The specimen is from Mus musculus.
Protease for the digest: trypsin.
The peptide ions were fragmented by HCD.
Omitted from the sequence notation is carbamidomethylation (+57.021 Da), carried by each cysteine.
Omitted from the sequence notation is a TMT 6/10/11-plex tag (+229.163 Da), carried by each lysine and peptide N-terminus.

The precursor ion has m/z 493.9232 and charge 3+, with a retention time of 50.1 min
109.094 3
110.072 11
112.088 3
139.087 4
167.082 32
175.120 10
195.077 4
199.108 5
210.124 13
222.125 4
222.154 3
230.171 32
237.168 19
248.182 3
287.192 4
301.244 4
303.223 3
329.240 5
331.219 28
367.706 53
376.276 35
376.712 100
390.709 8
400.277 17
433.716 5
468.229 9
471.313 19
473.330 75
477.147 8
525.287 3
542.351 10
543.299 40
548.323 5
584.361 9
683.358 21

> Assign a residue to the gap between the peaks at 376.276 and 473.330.
The distance between the peaks is 97.054, which fits the residue mass of proline (P), 97.053.

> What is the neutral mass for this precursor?
Evaluating 3 × (m/z − 1.00728) gives 1478.748 Da.

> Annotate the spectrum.
y1 +K (376.276), y2 +P (473.330), y2^2+ (237.168), y5^2+ +S[Phospho]PE (433.716), b1 +T (331.219), b3 +PD (543.299), y3-18 (584.361), b3-18 (525.287), b5-98 (683.358), a1 (303.223), a2 (400.277), cleaved tag (230.171)

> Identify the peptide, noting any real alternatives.
TPDAS[Phospho]PEPK
Match confidence: 99%